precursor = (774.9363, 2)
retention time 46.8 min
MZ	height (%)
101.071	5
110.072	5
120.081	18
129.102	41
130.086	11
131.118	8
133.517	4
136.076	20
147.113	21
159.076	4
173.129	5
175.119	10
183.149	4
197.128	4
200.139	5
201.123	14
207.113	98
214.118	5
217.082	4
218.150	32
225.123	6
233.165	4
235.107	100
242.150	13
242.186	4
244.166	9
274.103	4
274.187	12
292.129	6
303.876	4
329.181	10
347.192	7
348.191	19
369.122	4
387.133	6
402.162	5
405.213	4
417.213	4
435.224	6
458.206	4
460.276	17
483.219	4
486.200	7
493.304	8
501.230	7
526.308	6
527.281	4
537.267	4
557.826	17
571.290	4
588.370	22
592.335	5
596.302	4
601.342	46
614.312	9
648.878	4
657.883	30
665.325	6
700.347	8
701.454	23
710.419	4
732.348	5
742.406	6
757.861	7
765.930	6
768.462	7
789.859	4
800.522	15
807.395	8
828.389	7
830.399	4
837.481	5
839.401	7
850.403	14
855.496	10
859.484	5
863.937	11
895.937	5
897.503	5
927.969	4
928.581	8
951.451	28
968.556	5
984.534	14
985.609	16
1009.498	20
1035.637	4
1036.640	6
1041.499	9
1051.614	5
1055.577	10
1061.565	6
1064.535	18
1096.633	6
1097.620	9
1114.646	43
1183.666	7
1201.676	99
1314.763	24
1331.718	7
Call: SFLSQ[+0.9840]GQVLKLEAK
Confidence in the match: very high
Modifications: deamidation on Q5
Monoisotopic mass: 1547.8559 Da
Precursor mass error: +1.4 ppm
Explained intensity: 65%
Bonds covered: 12 of 13
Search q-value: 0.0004
Protein's organism: Homo sapiens
Measured neutral mass: 1547.858 Da
Residues the ladder does not order: S1-F2
Annotation: 147.11 y1, 218.15 y2, 347.19 y3, 460.28 y4, 588.37 y5, 701.45 y6, 800.52 y7, 928.58 y8, 985.61 y9, 493.30 y9^2, 1114.65 y10, 557.83 y10^2, 1201.68 y11, 601.34 y11^2, 1314.76 y12, 657.88 y12^2, 235.11 b2, 348.19 b3, 435.22 b4, 1331.72 b12, 129.10 y1-H2O, 130.09 y1-NH3, 200.14 y2-H2O, 201.12 y2-NH3, 329.18 y3-H2O, 1096.63 y10-H2O, 1097.62 y10-NH3, 1183.67 y11-H2O, 592.34 y11-H2O^2, 648.88 y12-H2O^2, 417.21 b4-H2O, 830.40 b8-H2O, 207.11 a2, 765.93 precursor-H2O^2, 217.08 int(SQ[+0.9840]), 242.19 int(LK), 274.10 int(SQ[+0.9840]G), 402.16 int(SQ[+0.9840]GQ), 101.07 immonium Q, 120.08 immonium F

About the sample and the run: The sample analysed here came from Homo sapiens. The sample: material: right atrium biopsy; clinical group: mitral valve regurgitation; fraction: 1. Proteins were digested with trypsin. The spectra come from Q Exactive, and fragmentation was by HCD.